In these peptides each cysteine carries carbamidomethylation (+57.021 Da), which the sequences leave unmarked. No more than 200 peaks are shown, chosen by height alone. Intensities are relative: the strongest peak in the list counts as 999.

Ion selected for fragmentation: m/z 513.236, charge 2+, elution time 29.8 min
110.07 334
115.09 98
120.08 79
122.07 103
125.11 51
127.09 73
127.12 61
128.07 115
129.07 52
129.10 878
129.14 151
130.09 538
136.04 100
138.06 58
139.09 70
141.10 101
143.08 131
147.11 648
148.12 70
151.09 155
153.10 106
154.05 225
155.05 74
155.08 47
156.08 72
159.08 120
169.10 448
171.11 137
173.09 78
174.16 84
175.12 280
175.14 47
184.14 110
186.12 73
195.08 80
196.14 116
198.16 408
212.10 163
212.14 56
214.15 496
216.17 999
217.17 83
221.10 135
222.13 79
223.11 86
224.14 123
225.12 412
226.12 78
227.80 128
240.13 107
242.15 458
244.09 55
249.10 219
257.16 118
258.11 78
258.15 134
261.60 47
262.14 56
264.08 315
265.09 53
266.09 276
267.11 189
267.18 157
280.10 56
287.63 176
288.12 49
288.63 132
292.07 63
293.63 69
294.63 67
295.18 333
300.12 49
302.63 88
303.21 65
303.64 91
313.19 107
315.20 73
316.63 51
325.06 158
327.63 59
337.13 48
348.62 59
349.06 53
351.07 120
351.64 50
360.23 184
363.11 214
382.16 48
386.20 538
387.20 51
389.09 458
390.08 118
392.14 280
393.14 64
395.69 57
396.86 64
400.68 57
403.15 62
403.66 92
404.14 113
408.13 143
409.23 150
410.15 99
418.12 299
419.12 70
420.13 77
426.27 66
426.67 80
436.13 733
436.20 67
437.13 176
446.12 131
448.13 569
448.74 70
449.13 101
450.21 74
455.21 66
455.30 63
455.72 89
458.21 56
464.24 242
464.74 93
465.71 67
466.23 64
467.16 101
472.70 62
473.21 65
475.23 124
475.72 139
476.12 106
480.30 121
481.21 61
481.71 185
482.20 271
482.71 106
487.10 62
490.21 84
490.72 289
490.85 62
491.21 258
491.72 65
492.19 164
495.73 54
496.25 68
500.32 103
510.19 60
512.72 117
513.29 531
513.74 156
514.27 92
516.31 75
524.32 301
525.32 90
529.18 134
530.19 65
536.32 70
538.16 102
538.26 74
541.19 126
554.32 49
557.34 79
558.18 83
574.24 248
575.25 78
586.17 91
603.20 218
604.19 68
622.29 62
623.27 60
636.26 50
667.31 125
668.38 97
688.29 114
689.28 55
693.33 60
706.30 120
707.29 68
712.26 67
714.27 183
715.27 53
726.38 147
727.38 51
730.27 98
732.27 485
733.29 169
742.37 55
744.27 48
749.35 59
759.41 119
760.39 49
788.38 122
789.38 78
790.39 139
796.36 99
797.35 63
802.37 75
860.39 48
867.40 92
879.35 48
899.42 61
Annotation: 175.12 [y1], 409.23 [y3], 667.31 [y5], 796.36 [y6], 867.40 [y7], 159.08 [b2], 212.10 [b3-H2O], 110.07 [imm(H)]
Possible identities:
  ASAEEEPHR, probability 90%
PTMs: none
Molecular formula: C41H64N14O17
Calculated monoisotopic mass: 1024.4574 Da
Share of listed intensity explained: 5%
Cleavages seen: 5 of 8
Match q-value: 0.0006
From protein: Dystonin (Dst, Q91ZU6)
Residues: 3052-3060
Species: Mus musculus

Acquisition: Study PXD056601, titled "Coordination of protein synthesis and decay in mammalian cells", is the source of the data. This sample is of Mus musculus origin. Digestion: trypsin. Spectra from Orbitrap Exploris 480, fragmentation method HCD.